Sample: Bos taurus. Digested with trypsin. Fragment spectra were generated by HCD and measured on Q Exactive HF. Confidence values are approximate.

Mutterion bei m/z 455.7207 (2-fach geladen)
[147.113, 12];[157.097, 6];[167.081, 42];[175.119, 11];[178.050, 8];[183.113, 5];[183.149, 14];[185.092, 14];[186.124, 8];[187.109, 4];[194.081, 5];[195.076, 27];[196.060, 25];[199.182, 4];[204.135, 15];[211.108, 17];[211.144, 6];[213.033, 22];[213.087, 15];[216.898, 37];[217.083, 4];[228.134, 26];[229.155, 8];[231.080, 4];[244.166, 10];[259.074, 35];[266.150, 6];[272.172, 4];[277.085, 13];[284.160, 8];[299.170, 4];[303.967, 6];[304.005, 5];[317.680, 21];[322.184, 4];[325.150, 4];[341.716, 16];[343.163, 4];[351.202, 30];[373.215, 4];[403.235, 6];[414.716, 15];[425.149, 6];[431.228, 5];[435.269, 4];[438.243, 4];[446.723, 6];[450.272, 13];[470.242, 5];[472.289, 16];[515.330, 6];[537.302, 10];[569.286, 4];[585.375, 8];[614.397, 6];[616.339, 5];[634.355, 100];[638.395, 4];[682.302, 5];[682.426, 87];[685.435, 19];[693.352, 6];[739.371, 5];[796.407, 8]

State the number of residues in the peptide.
8 residues.

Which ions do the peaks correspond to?
- 147.113: y1
- 186.124: y2-H2O
- 187.109: y2-NH3
- 204.135: y2
- 213.087: b2-CH4SO
- 259.074: b2-H2O
- 266.150: internal-PSV-H2O
- 277.085: b2
- 284.160: internal-PSV
- 317.680: y6++
- 351.202: y3
- 431.228: internal-PSVF
- 450.272: y4
- 537.302: y5
- 616.339: y6-H2O
- 634.355: y6

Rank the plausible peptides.
EM[+15.9949]PSVFGK
Posterior probability: 99%

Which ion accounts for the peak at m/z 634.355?
m/z 634.355 is identified as y6, representing the last 6 residues (PSVFGK), charge 1+.